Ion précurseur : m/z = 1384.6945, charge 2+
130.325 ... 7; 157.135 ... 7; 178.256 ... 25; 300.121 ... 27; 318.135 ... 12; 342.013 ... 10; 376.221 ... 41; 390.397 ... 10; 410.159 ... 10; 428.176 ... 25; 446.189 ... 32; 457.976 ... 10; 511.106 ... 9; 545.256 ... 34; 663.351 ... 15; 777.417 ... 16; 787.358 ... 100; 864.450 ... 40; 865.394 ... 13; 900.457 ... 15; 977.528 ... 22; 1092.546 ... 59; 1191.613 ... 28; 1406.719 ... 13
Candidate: [Acetyl]-SSTQVGNALSSSTTTLVDLSNSTVTQK [strong, 90%]
Intensity explained: 78%
Matched peaks: {"787.358": "b8", "1092.546": "y10", "376.221": "y3", "864.450": "y8", "545.256": "b5", "446.189": "b4", "1191.613": "y11", "300.121": "b3-18", "428.176": "b4-18", "977.528": "y9", "777.417": "y7", "900.457": "b9", "318.135": "b3"}

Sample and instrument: Recorded for this sample: organism: Saccharomyces cerevisiae. The protease here was trypsin. Ion dissociation was performed by HCD.